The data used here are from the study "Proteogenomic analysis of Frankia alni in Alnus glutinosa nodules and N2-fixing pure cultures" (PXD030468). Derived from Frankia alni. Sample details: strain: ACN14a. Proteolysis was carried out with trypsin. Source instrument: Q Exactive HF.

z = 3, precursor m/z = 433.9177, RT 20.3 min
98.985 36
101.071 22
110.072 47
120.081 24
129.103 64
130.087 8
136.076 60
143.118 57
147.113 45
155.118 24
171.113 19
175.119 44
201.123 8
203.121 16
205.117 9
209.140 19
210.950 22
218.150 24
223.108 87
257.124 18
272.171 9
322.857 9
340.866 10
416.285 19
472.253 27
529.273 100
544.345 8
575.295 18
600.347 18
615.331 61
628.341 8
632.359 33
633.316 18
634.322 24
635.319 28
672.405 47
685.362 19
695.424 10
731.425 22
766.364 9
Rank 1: RVTDGVGAQVVAK [very high, 99%]
PTMs: none | Chemical formula: C55H98N18O18 | Calculated monoisotopic mass: 1298.7306 Da | Error: +0.5 ppm | Share of listed intensity explained: 40% | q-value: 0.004 | Organism: Frankia alni
Explained peaks: 101.07 immonium Q, 120.08 b(2)-NH3++, 129.10 y(1)-H2O, 130.09 y(1)-NH3, 147.11 y(1), 201.12 y(2)-NH3, 218.15 y(2), 257.12 int. GAQ, 416.29 y(4), 472.25 b(4), 529.27 b(5), 544.35 y(5), 600.35 a(6), 628.34 b(6), 672.41 y(7), 685.36 b(7)